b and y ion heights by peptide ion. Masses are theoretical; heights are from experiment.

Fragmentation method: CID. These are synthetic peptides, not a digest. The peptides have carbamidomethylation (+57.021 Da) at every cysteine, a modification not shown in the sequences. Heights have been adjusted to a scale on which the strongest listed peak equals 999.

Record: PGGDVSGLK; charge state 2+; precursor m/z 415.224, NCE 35
147.113 [70] = y1, 155.081 [140] = b2, 202.629 [70] = y4 2+, 212.103 [40] = b3, 260.197 [20] = y2, 309.676 [30] = y6 2+
317.218 [70] = y3, 327.130 [420] = b4, 338.187 [190] = y7 2+, 366.698 [20] = y8 2+, 404.250 [330] = y4, 426.198 [30] = b5
503.319 [330] = y5, 513.230 [30] = b6, 570.252 [70] = b7, 618.346 [50] = y6, 675.367 [410] = y7, 683.336 [100] = b8
732.389 [999] = y8

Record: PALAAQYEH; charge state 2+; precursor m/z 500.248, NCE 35
156.077 [440] = y1, 169.097 [400] = b2, 282.181 [460] = b3, 285.119 [60] = y2, 288.624 [20] = y4 2+, 324.143 [10] = y5 2+
353.218 [280] = b4, 359.661 [20] = y6 2+, 416.203 [110] = y7 2+, 424.255 [210] = b5, 448.183 [240] = y3, 451.722 [100] = y8 2+
552.314 [160] = b6, 576.241 [270] = y4, 647.278 [819] = y5, 715.377 [110] = b7, 718.315 [999] = y6, 831.400 [979] = y7
844.420 [250] = b8, 902.437 [220] = y8

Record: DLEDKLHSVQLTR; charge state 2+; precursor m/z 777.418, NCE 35
229.118 [20] = b2, 276.167 [30] = y2, 357.687 [30] = b6 2+, 358.161 [40] = b3, 389.251 [50] = y3, 420.738 [30] = y7 2+
473.188 [80] = b4, 477.280 [20] = y8 2+, 517.309 [170] = y4, 541.327 [290] = y9 2+, 583.296 [20] = b10 2+, 598.841 [270] = y10 2+
601.283 [60] = b5, 616.378 [130] = y5, 663.362 [140] = y11 2+, 690.362 [20] = b12 2+, 703.410 [619] = y6, 714.367 [290] = b6
719.904 [500] = y12 2+, 840.469 [999] = y7, 851.426 [220] = b7, 938.458 [40] = b8, 953.553 [480] = y8, 1037.526 [90] = b9
1081.648 [70] = y9, 1165.585 [20] = b10, 1196.675 [40] = y10, 1278.669 [20] = b11, 1379.717 [30] = b12

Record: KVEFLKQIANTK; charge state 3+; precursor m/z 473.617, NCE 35
248.160 [91] = y2, 337.695 [182] = y6 2+, 357.213 [30] = b3, 362.203 [91] = y3, 373.234 [30] = b6 2+, 401.743 [182] = y7 2+
433.241 [424] = y4, 437.263 [91] = b7 2+, 458.285 [91] = y8 2+, 493.805 [91] = b8 2+, 504.282 [61] = b4, 529.324 [30] = b9 2+
531.819 [272] = y9 2+, 546.325 [636] = y5, 596.340 [969] = y10 2+, 617.366 [424] = b5, 636.869 [61] = b11 2+, 645.874 [999] = y11 2+
674.383 [515] = y6, 745.461 [394] = b6, 802.478 [30] = y7

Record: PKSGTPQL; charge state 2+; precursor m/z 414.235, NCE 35
132.102 [62] = y1, 226.155 [337] = b2, 260.160 [50] = y2, 284.658 [12] = b6 2+, 313.187 [37] = b3, 348.687 [787] = b7 2+
357.213 [999] = y3, 365.708 [25] = y7 2+, 370.208 [87] = b4, 458.261 [37] = y4, 471.256 [462] = b5, 568.309 [75] = b6
602.314 [187] = y6, 696.367 [237] = b7, 730.409 [62] = y7

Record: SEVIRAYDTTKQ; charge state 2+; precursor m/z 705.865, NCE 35
217.082 [20] = b2, 275.171 [130] = y2, 316.150 [50] = b3, 376.219 [40] = y3, 410.222 [20] = b7 2+, 467.735 [20] = b8 2+
477.267 [410] = y4, 518.259 [20] = b9 2+, 548.293 [30] = y9 2+, 568.783 [20] = b10 2+, 585.336 [120] = b5, 592.294 [90] = y5
597.828 [230] = y10 2+, 632.830 [70] = b11 2+, 656.373 [120] = b6, 662.349 [120] = y11 2+, 755.357 [40] = y6, 819.436 [320] = b7
826.394 [60] = y7, 934.463 [999] = b8, 982.495 [70] = y8, 1035.510 [310] = b9, 1095.579 [30] = y9, 1136.558 [959] = b10
1264.653 [480] = b11

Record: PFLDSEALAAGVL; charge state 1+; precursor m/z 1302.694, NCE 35
473.239 [130] = b4, 543.350 [20] = y6, 560.271 [20] = b5, 689.314 [40] = b6, 743.430 [10] = y8, 760.351 [80] = b7
873.435 [150] = b8, 944.472 [280] = b9, 945.489 [20] = y10, 1015.509 [390] = b10, 1058.573 [60] = y11, 1072.531 [410] = b11
1171.599 [999] = b12

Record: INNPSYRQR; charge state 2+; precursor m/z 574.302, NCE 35
175.119 [588] = y1, 228.134 [588] = b2, 303.178 [313] = y2, 311.675 [39] = y4 2+, 342.177 [235] = b3, 355.191 [59] = y5 2+
403.717 [842] = y6 2+, 423.217 [39] = b7 2+, 459.279 [118] = y3, 460.738 [803] = y7 2+, 487.246 [196] = b8 2+, 517.760 [646] = y8 2+
526.262 [431] = b5, 622.342 [470] = y4, 689.325 [59] = b6, 709.374 [78] = y5, 806.427 [372] = y6, 845.426 [313] = b7
920.470 [78] = y7, 973.485 [999] = b8